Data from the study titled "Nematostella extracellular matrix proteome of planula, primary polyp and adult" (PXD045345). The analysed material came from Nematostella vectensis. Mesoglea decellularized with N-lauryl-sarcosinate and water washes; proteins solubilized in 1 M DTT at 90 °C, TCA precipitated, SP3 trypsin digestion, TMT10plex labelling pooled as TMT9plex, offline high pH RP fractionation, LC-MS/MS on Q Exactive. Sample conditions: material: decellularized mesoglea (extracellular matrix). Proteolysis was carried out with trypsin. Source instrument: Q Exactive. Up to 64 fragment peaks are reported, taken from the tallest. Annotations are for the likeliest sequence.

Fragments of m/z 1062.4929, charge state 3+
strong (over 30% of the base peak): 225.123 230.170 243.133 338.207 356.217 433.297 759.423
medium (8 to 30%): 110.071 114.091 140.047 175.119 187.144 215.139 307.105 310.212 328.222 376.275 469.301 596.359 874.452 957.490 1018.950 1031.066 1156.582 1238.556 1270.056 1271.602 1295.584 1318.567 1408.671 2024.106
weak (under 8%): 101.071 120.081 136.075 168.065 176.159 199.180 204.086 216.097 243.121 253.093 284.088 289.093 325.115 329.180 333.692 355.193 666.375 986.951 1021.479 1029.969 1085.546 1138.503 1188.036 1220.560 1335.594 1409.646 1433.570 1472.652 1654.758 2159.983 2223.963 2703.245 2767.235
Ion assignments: 376.275: y1 +K[TMT6plex], 433.297: y2 +G, 596.359: y3 +Y, 759.423: y4 +Y, 874.452: y5 +D, 1021.479: y6 +M[Oxidation], 1335.594: y9 +DAQ, 1472.652: y10 +H, 243.133: b2 +[Acetyl]-VT, 356.217: b3 +I, 469.301: b4 +L, 1018.950: b18 2+, 957.490: y6-CH4SO, 1085.546: y7-CH4SO, 1156.582: y8-CH4SO, 1271.602: y9-CH4SO, 1318.567: y9-NH3, 1408.671: y10-CH4SO, 2223.963: y17-CH4SO, 225.123: b2-H2O, 338.207: b3-H2O, 666.375: b6-H2O, 114.091: a1, 215.139: a2, 328.222: a3, 216.097: NT internal, 253.093: HD internal, 329.180: LNT internal, 101.071: imm(Q), 110.071: imm(H), 136.075: imm(Y), 230.170: tag ion
Proposed peptides: {"[Acetyl]-VTILNTVDTSHEDM[Oxidation]VHDAQM[Oxidation]DYYGK[TMT6plex]": "99%"}
PTMs: acetylation on the N-terminus, oxidation on M14, oxidation on M20 and a TMT 6/10/11-plex tag on K25
Mass error: +1.2 ppm
Bonds covered: 12 of 24
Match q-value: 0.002
Precursor neutral mass: 3184.457 Da
Residues the ladder does not order: V1-T2, N5-V15, D17-A18